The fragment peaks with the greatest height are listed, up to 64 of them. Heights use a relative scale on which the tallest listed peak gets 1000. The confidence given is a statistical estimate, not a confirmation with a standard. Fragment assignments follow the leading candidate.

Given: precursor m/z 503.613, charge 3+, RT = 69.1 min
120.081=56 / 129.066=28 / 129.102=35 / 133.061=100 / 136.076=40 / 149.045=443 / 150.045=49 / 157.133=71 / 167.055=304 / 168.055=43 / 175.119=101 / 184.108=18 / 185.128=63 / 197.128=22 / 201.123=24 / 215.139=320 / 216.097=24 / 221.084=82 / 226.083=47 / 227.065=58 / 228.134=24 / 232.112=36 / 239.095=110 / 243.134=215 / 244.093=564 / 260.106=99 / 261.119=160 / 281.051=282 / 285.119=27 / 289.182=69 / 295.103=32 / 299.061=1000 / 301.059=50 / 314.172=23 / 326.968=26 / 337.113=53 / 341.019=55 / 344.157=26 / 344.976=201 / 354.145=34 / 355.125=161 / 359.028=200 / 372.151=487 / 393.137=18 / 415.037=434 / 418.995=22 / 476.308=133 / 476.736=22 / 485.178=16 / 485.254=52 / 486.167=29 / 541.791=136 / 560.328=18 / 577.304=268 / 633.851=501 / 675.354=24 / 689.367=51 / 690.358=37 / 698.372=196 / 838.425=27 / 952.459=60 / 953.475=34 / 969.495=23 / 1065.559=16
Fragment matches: 175.119: y1 | 289.182: y4²⁺ | 969.495: y7 | 541.791: y8²⁺ | 577.304: y9²⁺ | 633.851: y10²⁺ | 698.372: y11²⁺ | 243.134: b2 | 560.328: y4-NH3 | 675.354: y5-NH3 | 838.425: y6-NH3 | 952.459: y7-NH3 | 476.736: y7-NH3²⁺ | 689.367: y11-H2O²⁺ | 215.139: a2 | 314.172: int ELA | 393.137: int NYD | 120.081: immonium F | 136.076: immonium Y
First choice: LELAINYDFVRR
Confidence in the match: very high, 99%
Modified residues: none
Theoretical neutral mass: 1507.8147 Da
Matched intensity: 27%
Bond coverage: 7 of 11
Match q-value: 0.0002
Order not shown by the fragments: N6-D8, F9-R11

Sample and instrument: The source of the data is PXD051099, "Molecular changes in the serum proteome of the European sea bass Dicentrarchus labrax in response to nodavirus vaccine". The sample is from Dicentrarchus labrax. The sample: material: blood serum. Proteins were digested with trypsin. The mass spectrometer used for acquisition was Orbitrap Exploris 480.